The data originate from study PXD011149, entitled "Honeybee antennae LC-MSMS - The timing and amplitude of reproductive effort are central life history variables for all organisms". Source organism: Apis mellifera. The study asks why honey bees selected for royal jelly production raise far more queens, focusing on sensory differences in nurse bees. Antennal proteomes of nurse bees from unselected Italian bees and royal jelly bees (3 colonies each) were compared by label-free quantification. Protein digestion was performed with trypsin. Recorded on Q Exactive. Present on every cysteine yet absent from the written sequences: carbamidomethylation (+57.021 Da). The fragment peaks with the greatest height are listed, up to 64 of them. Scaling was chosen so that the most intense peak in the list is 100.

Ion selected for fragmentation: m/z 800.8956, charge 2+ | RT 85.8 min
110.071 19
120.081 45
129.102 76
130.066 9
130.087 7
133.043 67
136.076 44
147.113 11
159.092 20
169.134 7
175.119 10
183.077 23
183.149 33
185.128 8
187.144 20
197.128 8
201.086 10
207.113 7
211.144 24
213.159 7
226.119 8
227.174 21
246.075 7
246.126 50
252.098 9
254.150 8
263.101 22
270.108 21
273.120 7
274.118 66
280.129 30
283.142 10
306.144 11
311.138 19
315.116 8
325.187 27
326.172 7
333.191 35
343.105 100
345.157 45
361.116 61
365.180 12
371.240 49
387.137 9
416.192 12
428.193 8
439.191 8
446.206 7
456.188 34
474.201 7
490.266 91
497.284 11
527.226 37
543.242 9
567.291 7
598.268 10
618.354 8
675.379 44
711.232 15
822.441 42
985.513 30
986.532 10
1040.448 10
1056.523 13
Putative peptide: EACLAAYFGKPINF - secure, 99%
Modifications: only the fixed ones | Elemental formula: C75H109N17O20S | Error: +0.7 ppm | Cleavages seen: 9 of 13 | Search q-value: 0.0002
Assignments: 280.129 = y(2), 490.266 = y(4), 618.354 = y(5), 675.379 = y(6), 822.441 = y(7), 985.513 = y(8), 201.086 = b(2), 361.116 = b(3), 474.201 = b(4), 263.101 = y(2)-17, 183.077 = b(2)-18, 343.105 = b(3)-18, 456.188 = b(4)-18, 527.226 = b(5)-18, 598.268 = b(6)-18, 446.206 = a(4), 183.149 = int(PI-28), 185.128 = int(LA), 211.144 = int(PI), 283.142 = int(YF-28), 306.144 = int(AAY), 311.138 = int(YF), 325.187 = int(PIN), 333.191 = int(FGK), 345.157 = int(ACL), 416.192 = int(ACLA), 120.081 = immonium F, 133.043 = immonium C(cam), 136.076 = immonium Y